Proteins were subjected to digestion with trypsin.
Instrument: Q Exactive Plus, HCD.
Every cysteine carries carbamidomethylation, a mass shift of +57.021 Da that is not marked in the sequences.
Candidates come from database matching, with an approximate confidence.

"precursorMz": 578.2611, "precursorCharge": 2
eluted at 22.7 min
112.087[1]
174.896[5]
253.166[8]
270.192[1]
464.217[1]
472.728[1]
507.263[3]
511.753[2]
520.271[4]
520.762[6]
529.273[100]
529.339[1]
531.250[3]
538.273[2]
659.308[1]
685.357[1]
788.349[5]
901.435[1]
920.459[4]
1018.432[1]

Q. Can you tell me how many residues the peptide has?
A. 9 amino acid residues.

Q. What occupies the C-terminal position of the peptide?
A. Arginine (R).

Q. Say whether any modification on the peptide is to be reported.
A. Yes, the peptide carries phosphorylation on S8.

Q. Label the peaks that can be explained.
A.
- b2 +LR, 270.192
- b6, 685.357
- y5-H3PO4, 531.250
- y6-H3PO4, 659.308
- y7-H3PO4, 788.349
- y8-H3PO4²⁺, 472.728
- b2-NH3, 253.166
- prec-H3PO4²⁺, 529.273
- R-NH3 immonium, 112.087

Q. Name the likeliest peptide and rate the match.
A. LREQGTES(ph)R (probable); alternatively LREQGT(ph)ESR (unlikely)

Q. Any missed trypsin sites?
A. 1 missed: after R2.

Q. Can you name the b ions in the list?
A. b2 and b6.